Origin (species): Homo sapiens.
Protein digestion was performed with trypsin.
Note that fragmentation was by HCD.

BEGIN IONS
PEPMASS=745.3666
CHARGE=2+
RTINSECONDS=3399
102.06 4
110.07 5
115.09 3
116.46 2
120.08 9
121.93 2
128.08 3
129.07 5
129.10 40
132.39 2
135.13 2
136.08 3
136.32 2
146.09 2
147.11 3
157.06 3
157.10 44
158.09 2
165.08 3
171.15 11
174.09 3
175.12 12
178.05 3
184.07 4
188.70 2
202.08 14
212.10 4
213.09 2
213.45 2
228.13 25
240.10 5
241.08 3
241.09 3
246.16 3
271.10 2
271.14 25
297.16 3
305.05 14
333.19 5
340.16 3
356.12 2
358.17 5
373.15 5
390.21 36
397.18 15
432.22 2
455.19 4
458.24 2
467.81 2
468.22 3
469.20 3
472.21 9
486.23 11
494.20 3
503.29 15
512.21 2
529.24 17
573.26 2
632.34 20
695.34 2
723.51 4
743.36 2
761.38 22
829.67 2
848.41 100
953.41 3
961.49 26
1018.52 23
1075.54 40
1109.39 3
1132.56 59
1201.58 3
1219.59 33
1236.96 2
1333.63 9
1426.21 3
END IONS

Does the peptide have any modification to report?
Yes, carbamylation on the N-terminus.

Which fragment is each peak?
ion	m/z
y1 +R	175.12
y2 +A	246.16
y3 +S	333.19
y4 +G	390.21
y5 +L	503.29
y6 +E	632.34
y7 +E	761.38
y8 +S	848.41
y9 +L	961.49
y10 +G	1018.52
y11 +G	1075.54
y12 +G	1132.56
y13 +S	1219.59
y14 +N	1333.63
b1 +[Carbamyl]-L	157.10
b2 +N	271.14
b3 +S	358.17
b5 +GG	472.21
b6 +G	529.24
y1-NH3	158.09
y13-H2O	1201.58
b3-H2O	340.16
b4-H2O	397.18
b5-NH3	455.19
b6-NH3	512.21
a1	129.10
int NS-CO	174.09
int NS-H2O	184.07
int NS	202.08
int GGL	228.13
imm(E)	102.06

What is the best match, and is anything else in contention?
[Carbamyl]-LNSGGGLSEELGSAR
Conf.: almost certain, 99%
Other contenders: nothing close

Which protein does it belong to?
Histone-lysine N-methyltransferase EHMT2 (EHMT2, Q96KQ7), residues 230 to 244.